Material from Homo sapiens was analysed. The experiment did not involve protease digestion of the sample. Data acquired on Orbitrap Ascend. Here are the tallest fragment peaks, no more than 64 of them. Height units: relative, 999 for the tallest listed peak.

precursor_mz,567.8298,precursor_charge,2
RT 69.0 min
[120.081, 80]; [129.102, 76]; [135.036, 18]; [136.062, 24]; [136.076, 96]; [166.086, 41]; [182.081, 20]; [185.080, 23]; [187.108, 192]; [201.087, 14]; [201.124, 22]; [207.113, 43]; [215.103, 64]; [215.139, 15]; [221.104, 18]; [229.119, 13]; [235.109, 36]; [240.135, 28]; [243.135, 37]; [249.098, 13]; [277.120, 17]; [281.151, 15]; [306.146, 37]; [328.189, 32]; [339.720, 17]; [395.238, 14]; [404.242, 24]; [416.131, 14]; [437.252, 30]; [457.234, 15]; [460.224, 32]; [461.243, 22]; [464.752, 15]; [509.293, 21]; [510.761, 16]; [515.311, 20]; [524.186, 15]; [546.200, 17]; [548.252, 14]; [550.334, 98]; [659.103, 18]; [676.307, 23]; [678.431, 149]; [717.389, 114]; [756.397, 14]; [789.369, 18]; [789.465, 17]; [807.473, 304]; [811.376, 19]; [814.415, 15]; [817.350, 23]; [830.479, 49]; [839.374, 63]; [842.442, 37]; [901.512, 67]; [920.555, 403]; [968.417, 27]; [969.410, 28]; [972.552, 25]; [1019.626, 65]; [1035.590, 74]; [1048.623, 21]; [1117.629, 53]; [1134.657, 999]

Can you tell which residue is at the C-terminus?
Valine [V].

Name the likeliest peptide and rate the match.
DVIEKIRYV
Probability correct: 99%
Other contenders: none found

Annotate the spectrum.
- imm Y, 136.076
- a2, 187.108
- b2, 215.103
- y2, 281.151
- b3, 328.189
- y5(2+), 339.720
- y6-H2O(2+), 395.238
- y6(2+), 404.242
- y3, 437.252
- b4, 457.234
- b8(2+), 509.293
- y4, 550.334
- y5, 678.431
- y6-H2O, 789.465
- y6, 807.473
- y7, 920.555
- y8, 1019.626
- p, 1134.657

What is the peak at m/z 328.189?
What appears at m/z 328.189 is b3, namely the first 3 residues (DVI), charge 1+.

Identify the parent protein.
ATP-dependent DNA/RNA helicase DHX36 (DHX36, Q9H2U1), residues 400 to 408.

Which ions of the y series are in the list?
y2, y3, y4, y5, y6, y7 and y8.

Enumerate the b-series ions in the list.
b2, b3, b4 and b8.